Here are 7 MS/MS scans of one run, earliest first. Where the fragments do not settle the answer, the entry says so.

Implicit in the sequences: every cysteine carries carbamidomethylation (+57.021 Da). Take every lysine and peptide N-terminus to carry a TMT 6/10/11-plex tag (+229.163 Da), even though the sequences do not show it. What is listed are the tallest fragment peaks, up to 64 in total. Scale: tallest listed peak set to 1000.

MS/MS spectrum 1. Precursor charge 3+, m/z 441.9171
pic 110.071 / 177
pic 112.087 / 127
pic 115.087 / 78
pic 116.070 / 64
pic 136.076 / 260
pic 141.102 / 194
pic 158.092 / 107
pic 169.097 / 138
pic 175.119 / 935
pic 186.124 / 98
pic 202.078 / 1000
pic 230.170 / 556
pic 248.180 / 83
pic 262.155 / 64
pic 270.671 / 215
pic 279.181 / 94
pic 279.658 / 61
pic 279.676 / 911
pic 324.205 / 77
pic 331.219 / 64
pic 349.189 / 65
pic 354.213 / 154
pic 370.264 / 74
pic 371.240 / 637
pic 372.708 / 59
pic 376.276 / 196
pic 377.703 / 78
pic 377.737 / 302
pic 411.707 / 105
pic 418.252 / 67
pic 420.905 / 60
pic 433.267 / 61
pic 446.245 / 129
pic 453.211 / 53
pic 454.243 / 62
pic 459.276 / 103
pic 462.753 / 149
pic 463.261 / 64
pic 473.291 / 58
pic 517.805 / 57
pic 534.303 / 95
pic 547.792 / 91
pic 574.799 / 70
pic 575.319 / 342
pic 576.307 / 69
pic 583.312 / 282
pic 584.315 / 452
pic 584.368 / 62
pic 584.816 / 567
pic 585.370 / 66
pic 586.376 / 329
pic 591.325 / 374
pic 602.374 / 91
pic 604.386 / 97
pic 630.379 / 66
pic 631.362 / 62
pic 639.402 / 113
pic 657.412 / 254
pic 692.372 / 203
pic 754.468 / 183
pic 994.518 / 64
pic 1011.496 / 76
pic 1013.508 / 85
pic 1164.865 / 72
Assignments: -
What it could be: unknown

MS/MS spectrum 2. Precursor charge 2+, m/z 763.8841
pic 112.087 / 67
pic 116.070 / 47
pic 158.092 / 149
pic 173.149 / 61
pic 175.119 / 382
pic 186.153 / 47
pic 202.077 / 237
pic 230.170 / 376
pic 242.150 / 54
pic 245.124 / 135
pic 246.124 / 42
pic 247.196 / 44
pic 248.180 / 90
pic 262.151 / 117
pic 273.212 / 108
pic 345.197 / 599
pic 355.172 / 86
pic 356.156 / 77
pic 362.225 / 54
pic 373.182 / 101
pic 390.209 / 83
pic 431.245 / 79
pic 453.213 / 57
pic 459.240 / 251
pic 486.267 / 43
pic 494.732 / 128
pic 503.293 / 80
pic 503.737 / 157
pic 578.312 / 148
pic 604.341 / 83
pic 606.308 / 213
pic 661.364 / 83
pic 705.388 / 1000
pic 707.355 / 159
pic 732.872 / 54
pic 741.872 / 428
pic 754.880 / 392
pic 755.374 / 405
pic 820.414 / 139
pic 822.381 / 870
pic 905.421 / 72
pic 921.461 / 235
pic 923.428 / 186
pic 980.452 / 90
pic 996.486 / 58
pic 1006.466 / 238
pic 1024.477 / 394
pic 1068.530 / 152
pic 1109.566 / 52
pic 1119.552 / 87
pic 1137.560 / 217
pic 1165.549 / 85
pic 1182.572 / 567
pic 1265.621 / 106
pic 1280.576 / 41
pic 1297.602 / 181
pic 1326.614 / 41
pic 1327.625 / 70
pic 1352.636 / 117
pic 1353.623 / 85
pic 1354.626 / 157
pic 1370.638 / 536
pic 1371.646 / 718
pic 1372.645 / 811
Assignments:
175.119: y1 +R
262.151: y2 +S
390.209: y3 +Q
503.293: y4 +L
604.341: y5 +T
705.388: y6 +T
820.414: y7 +D
921.461: y8 +T
1068.530: y9 +F
1182.572: y10 +N
345.197: b1 +D
459.240: b2 +N
606.308: b3 +F
707.355: b4 +T
822.381: b5 +D
923.428: b6 +T
1024.477: b7 +T
1137.560: b8 +L
1265.621: b9 +Q
158.092: y1-NH3
245.124: y2-NH3
373.182: y3-NH3
486.267: y4-NH3
1165.549: y10-NH3
905.421: b6-H2O
1006.466: b7-H2O
1119.552: b8-H2O
431.245: a2
578.312: a3
996.486: a7
1109.566: a8
754.880: parent-H2O^2
755.374: parent-NH3^2
242.150: internal LQ
112.087: imm. R-NH3
230.170: tag ion
What it could be:
- DNFTDTTLQSR | confident, 99%
Calculated mass: 1525.7575 Da
Intensity explained: 64%
Bond coverage: 10 of 10

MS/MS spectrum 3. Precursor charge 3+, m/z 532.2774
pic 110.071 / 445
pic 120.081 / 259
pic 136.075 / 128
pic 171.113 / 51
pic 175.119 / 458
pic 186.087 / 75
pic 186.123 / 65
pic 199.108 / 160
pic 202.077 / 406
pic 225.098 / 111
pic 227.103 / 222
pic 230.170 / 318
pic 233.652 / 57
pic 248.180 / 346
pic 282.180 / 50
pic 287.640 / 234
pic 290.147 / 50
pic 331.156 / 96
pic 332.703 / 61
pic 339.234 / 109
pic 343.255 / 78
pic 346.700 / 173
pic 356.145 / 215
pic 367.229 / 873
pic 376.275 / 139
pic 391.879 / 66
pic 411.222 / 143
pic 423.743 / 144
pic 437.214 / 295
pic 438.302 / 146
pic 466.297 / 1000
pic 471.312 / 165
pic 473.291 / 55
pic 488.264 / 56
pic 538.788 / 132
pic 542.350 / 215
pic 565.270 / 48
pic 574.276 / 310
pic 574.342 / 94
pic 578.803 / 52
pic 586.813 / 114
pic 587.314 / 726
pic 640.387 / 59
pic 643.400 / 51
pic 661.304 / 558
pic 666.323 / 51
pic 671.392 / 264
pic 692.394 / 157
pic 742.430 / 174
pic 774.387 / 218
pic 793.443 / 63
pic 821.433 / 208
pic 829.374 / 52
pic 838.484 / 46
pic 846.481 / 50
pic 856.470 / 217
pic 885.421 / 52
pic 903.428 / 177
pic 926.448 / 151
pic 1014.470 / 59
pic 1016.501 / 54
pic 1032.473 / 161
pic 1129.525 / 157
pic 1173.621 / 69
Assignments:
175.119: y1 +R
290.147: y2 +D
437.214: y3 +F
574.276: y4 +H
287.640: y4^2
661.304: y5 +S
331.156: y5^2
774.387: y6 +L
903.428: y7 +E
1032.473: y8 +E
1129.525: y9 +P
565.270: y9^2
367.229: b1 +H
466.297: b2 +V
233.652: b2^2
282.180: b3^2 +P
692.394: b4 +E
346.700: b4^2
821.433: b5 +E
411.222: b5^2
885.421: y7-H2O
1014.470: y8-H2O
339.234: a1
438.302: a2
793.443: a5
199.108: internal PE-CO
225.098: internal SH
227.103: internal PE
356.145: internal PEE
110.071: imm. H
120.081: imm. F
230.170: tag ion
What it could be:
- HVPEELSHFDR | confident, 99%
Calculated mass: 1593.8102 Da
Intensity explained: 63%
Bond coverage: 10 of 10

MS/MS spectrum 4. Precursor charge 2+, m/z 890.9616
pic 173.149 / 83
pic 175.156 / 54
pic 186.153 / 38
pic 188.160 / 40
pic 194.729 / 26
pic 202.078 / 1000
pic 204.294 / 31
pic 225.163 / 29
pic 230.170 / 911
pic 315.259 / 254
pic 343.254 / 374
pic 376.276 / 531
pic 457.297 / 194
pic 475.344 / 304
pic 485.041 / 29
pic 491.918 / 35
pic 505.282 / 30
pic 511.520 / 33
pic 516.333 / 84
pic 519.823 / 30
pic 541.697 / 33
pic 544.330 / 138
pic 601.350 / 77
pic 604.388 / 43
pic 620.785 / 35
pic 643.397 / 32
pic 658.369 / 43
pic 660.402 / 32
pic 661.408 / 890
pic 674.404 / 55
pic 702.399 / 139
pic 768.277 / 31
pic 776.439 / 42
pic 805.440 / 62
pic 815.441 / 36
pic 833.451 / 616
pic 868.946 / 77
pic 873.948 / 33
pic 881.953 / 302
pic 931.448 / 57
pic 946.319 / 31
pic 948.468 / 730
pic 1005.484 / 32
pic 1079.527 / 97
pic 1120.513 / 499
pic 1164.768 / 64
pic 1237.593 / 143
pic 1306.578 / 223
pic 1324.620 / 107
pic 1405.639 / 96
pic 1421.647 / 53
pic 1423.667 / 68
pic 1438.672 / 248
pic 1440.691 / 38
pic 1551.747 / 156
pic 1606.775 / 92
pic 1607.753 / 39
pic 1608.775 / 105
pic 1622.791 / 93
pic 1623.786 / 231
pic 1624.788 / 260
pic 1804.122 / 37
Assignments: -
What it could be: unidentified

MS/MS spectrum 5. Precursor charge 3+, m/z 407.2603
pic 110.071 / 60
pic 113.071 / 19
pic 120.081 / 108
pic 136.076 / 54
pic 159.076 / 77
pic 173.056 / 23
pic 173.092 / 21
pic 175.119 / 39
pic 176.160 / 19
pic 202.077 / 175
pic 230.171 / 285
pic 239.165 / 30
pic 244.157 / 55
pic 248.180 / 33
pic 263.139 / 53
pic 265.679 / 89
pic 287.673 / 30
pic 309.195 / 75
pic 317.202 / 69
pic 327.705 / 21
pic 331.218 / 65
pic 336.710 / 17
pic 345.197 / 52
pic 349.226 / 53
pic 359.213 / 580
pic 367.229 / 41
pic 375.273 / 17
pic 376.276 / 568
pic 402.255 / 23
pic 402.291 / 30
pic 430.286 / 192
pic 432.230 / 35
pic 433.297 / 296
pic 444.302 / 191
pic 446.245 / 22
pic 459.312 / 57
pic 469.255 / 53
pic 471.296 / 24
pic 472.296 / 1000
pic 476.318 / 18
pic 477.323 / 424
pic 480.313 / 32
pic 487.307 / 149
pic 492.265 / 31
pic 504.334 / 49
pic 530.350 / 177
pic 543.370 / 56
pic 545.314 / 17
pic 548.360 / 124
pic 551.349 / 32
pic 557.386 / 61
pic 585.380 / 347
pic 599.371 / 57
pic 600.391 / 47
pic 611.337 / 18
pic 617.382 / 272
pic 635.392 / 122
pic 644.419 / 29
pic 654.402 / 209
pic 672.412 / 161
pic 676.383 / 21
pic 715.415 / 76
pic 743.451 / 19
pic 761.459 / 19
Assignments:
376.276: y1 +K
477.323: y2 +T
239.165: y2^2
548.360: y3 +A
635.392: y4 +S
359.213: b1 +E
472.296: b2 +L
585.380: b3 +L
672.412: b4 +S
743.451: b5 +A
459.312: y2-H2O
530.350: y3-H2O
265.679: y3-H2O^2
617.382: y4-H2O
309.195: y4-H2O^2
654.402: b4-H2O
331.218: a1
444.302: a2
557.386: a3
644.419: a4
159.076: internal SA
173.092: internal AT
230.171: tag ion
What it could be:
- ELLSATK | fairly confident, 90%
Calculated mass: 1218.7589 Da
Intensity explained: 69%
Bond coverage: 6 of 6

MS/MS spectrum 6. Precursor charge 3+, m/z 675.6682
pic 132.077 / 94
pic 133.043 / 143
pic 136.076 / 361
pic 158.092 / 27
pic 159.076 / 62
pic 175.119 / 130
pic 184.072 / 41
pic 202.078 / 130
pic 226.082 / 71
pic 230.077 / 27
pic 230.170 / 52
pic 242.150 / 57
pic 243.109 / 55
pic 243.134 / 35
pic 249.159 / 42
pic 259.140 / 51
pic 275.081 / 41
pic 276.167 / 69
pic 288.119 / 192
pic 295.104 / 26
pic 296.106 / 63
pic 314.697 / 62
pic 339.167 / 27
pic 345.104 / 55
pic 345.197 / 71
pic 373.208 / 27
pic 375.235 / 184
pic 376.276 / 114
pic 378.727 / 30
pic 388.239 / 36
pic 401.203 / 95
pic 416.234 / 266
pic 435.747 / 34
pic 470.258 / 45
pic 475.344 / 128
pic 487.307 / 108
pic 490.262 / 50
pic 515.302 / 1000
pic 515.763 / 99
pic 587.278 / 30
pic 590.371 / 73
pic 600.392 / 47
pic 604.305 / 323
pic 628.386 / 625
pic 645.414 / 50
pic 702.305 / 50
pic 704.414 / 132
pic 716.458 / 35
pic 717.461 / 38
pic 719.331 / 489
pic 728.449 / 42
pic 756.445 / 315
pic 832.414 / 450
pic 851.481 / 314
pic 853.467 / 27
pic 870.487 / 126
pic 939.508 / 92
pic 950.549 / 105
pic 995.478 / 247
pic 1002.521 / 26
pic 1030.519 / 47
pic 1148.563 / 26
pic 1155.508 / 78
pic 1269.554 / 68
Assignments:
175.119: y1 +R
276.167: y2 +T
375.235: y3 +V
490.262: y4 +D
604.305: y5 +N
719.331: y6 +D
832.414: y7 +I
995.478: y8 +Y
1155.508: y9 +C
1269.554: y10 +N
345.197: b1 +D
416.234: b2 +A
515.302: b3 +V
628.386: b4 +L
756.445: b5 +Q
870.487: b6 +N
1030.519: b7 +C
158.092: y1-NH3
259.140: y2-NH3
587.278: y5-NH3
702.305: y6-NH3
853.467: b6-NH3
388.239: a2
487.307: a3
600.392: a4
728.449: a5
1002.521: a7
230.077: internal DN
242.150: internal LQ
243.109: internal QN
275.081: internal NC
345.104: internal DND
133.043: imm. C(cam)
136.076: imm. Y
230.170: tag ion
What it could be:
- DAVLQNCYIDNDVTR | confident, 99%
Calculated mass: 2023.9836 Da
Intensity explained: 72%
Bond coverage: 14 of 14

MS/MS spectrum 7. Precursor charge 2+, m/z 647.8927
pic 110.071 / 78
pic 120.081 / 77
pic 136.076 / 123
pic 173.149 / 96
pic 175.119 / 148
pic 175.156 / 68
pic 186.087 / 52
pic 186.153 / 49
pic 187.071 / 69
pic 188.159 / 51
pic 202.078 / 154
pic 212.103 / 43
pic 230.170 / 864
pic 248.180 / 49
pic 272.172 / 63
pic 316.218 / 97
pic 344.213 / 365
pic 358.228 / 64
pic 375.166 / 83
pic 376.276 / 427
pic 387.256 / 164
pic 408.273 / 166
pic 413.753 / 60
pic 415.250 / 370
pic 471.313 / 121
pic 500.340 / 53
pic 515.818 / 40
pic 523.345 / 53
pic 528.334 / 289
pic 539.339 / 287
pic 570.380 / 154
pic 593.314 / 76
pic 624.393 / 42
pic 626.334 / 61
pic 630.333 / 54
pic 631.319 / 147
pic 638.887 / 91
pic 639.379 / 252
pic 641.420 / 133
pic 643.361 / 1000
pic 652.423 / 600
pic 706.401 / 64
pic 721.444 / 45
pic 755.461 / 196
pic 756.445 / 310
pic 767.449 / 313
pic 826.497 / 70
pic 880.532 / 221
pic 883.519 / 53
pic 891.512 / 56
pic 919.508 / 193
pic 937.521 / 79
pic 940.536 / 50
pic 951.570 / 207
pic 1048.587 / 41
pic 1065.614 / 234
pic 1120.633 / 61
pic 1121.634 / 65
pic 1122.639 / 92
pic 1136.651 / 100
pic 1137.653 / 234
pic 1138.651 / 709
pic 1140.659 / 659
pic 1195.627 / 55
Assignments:
376.276: y1 +K
539.339: y2 +Y
652.423: y3 +L
767.449: y4 +D
880.532: y5 +L
951.570: y6 +A
344.213: b1 +N
415.250: b2 +A
528.334: b3 +L
643.361: b4 +D
756.445: b5 +L
919.508: b6 +Y
626.334: b4-NH3
316.218: a1
387.256: a2
500.340: a3
891.512: a6
638.887: parent-H2O^2
639.379: parent-NH3^2
136.076: imm. Y
230.170: tag ion
What it could be:
- NALDLYK | fairly confident, 95%
Calculated mass: 1293.7698 Da
Intensity explained: 56%
Bond coverage: 6 of 6

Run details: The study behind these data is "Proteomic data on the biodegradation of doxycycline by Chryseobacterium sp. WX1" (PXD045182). The sample derives from Chryseobacterium sp. P567. Conditions of this sample: strain: WX1; material: cells; time: 24 h; medium: doxycycline degradation medium. Enzymatic digestion was performed using trypsin. Instrument = Orbitrap Exploris 480; fragmentation = HCD.